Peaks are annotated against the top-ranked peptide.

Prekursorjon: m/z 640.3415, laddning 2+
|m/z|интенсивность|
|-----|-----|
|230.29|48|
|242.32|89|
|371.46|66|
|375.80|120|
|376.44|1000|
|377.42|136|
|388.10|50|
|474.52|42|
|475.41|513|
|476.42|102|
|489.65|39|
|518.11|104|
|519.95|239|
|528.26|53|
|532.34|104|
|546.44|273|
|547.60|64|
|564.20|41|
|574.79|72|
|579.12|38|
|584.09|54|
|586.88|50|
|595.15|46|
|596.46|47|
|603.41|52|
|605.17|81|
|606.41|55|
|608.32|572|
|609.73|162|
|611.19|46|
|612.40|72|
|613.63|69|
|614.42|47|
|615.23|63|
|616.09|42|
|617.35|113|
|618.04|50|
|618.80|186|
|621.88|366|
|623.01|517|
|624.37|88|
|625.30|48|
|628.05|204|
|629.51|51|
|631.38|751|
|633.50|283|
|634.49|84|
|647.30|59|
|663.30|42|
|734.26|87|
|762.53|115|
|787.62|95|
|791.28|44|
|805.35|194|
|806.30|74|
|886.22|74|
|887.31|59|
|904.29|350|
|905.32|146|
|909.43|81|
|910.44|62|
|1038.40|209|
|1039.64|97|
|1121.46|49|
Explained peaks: 376.44 y1; 475.41 y2; 546.44 y3; 633.50 y4; 762.53 y5; 909.43 y6; 1038.40 y7; 519.95 y7^2; 242.32 b2; 518.11 b4; 647.30 b5; 734.26 b6; 805.35 b7; 904.29 b8; 631.38 p-H2O^2; 377.42 y1 13C; 476.42 y2 13C; 547.60 y3 13C; 634.49 y4 13C; 806.30 b7 13C; 905.32 b8 13C
Candidate: LQEM[Oxidation]ESAVK[TMT6plex], 99%
Modified residues: oxidation on M4 and a TMT 6/10/11-plex tag on K9
Molecular formula: C51[13C]4H95N12[15N]O19S
Calculated monoisotopic mass: 1278.6692 Da
Error: -0.6 ppm
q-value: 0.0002
Protein match: Myosin-9 (Myh9, Q8VDD5)
Position in protein: 1794-1802
Precursor neutral mass: 1278.668 Da

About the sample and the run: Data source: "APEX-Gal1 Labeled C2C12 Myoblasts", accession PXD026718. Sample origin: Mus musculus. For digestion, trypsin was used. Instrument = Orbitrap Fusion; fragmentation = CID. MS2 resolution: low (0.5 m/z tolerance).